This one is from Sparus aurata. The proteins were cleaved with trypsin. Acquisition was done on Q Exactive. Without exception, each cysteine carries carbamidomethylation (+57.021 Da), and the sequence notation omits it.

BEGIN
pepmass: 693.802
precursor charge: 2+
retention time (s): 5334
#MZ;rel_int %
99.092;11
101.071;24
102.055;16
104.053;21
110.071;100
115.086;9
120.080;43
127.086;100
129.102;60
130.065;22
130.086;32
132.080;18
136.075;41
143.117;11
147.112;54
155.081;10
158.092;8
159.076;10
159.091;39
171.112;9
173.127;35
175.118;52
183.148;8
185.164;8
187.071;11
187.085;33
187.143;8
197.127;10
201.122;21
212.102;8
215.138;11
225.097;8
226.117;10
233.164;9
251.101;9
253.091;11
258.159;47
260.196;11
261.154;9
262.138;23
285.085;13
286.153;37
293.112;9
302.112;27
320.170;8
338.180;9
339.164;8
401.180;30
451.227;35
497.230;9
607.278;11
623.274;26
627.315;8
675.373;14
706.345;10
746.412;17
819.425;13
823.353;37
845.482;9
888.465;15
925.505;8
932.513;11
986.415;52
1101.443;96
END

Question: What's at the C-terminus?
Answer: Arginine, written R.

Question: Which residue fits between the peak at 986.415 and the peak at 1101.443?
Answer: Difference 115.028, in line with aspartate (D) (residue mass 115.027).

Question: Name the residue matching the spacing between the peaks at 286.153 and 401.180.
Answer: The spacing of 115.027 matches aspartate (D), whose residue mass is 115.027.

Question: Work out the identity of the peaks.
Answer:
Imm-E	102.055
Imm-F	120.080
Imm-Y	136.075
y1-NH3	158.092
Imm-W	159.091
y1	175.118
a2	258.159
b2	286.153
b3	401.180
y3	451.227
y5	623.274
y7	823.353
y8	986.415
y9	1101.443

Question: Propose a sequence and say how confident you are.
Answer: VWDYEAGDFER
Confidence: 99%

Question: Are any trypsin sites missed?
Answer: No missed cleavages.

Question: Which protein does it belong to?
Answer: Lissencephaly-1 homolog (PAFAH1B1, A0A671X8S4), residues 134 to 144.